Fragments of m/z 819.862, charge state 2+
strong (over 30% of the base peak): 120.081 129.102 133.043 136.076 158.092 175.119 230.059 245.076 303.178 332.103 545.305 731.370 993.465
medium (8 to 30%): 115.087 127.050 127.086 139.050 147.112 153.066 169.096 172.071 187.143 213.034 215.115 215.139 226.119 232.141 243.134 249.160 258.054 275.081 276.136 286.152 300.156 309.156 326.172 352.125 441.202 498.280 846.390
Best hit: C[Carbamidomethyl]NGNTVFDGELEAGR
ID confidence: near certain
Modified residues: carbamidomethylation on C1; Matched intensity: 59%; Precursor neutral mass: 1637.709 Da; Specificity: one end was not made by the enzyme; Residues the ladder does not order: C1-N2, N4-V6, G9-E10, L11-E12
Assigned peaks: 175.119 y1, 232.141 y2, 303.178 y3, 545.305 y5, 731.370 y7, 846.390 y8, 993.465 y9, 275.081 b2, 332.103 b3, 158.092 y1-NH3, 215.115 y2-NH3, 286.152 y3-NH3, 258.054 b2-NH3, 133.043 a1, 172.071 NG internal, 215.139 EL-CO internal, 243.134 EL internal, 300.156 GEL internal, 120.081 immonium F

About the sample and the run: Peptides were generated by digestion with trypsin. Peptides were fragmented with HCD.